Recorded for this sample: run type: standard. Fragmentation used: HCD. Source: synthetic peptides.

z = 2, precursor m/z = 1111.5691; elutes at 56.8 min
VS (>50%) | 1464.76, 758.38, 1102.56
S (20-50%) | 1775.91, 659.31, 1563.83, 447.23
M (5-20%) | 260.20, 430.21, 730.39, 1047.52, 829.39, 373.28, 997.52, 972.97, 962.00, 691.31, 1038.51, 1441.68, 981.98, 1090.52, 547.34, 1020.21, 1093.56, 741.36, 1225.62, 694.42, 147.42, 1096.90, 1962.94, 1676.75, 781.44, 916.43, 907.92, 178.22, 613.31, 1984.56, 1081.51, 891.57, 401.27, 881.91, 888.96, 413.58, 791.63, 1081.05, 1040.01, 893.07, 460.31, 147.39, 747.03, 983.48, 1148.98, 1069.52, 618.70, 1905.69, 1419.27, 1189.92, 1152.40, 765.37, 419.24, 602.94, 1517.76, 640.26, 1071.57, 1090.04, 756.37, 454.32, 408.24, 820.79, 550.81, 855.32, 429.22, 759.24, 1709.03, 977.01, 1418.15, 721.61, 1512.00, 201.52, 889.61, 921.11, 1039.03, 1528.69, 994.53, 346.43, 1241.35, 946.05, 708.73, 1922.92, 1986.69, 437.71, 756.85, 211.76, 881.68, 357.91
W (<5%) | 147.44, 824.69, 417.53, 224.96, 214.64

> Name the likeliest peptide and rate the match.
KGNFPDVPQELSESFSSLLK [confident, 99%]

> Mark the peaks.
y2 = 260.20 | y3 = 373.28 | a4 = 419.24 | b4-H2O = 429.22 | b4-NH3 = 430.21 | b4 = 447.23 | y4 = 460.31 | y5 = 547.34 | b11²⁺ = 613.31 | b6 = 659.31 | y6 = 694.42 | a7 = 730.39 | b7-NH3 = 741.36 | b7 = 758.38 | y7 = 781.44 | b15-H2O²⁺ = 829.39 | b16²⁺ = 881.91 | b17-H2O²⁺ = 916.43 | y17²⁺ = 962.00 | b18-H2O²⁺ = 972.97 | b18²⁺ = 981.98 | b9 = 983.48 | y9 = 997.52 | b19²⁺ = 1038.51 | y19²⁺ = 1047.52 | y10-NH3 = 1093.56 | p-H2O²⁺ = 1102.56 | b11 = 1225.62 | b13 = 1441.68 | y13 = 1464.76 | y14 = 1563.83 | y16 = 1775.91 | b18 = 1962.94

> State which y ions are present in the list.
y2, y3, y4, y5, y6, y7, y9, y13, y14, y16, y17 and y19.

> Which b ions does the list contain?
b4, b6, b7, b9, b11, b13, b16, b18 and b19.